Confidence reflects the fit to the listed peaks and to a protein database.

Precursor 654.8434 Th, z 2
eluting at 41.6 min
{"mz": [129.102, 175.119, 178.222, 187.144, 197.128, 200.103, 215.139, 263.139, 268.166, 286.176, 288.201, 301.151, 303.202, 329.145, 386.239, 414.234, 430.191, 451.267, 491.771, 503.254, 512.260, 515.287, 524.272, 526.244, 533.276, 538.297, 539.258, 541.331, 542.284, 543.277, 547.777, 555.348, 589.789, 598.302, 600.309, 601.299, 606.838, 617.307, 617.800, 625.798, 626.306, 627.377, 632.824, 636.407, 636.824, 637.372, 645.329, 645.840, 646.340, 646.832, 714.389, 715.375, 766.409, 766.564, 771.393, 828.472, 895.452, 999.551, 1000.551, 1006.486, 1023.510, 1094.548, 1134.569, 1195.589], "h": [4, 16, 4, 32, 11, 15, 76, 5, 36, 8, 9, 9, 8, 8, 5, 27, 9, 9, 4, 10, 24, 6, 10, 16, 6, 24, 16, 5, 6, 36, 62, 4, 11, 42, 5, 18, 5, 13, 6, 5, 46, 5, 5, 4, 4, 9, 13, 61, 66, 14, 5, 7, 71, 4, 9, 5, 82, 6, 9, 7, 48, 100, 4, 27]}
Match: ITAQEIDSYLR (0.99)
Error: +0.1 ppm
Backbone bonds with an ion: 9 of 10
Order not fixed by the main ion series: I6-D7
Labelled peaks: y9 at 1094.55, y7 at 895.45, b2 at 215.14, y6 at 766.41, precursor-H2O²⁺ M+1 at 646.34, y9²⁺ at 547.78, precursor-H2O²⁺ at 645.84, y8 at 1023.51, y10²⁺ at 598.30, b5 at 543.28, b3-H2O at 268.17, a2 at 187.14, y10 at 1195.59, b4 at 414.23, y8²⁺ at 512.26, y4 at 538.30, y1 at 175.12, int(AQ) at 200.10, b2-H2O at 197.13, y10-NH3²⁺ at 589.79, y8-H2O²⁺ at 503.25, int(TAQE) at 430.19, y3 at 451.27, int(TAQ) at 301.15, y2 at 288.20, b7 at 771.39, b3 at 286.18, int(AQE) at 329.15, y8-NH3 at 1006.49, a4 at 386.24, b10 at 1134.57

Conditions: Recorded for this sample: run type: standard. Fragmentation | HCD. Material: synthetic peptides.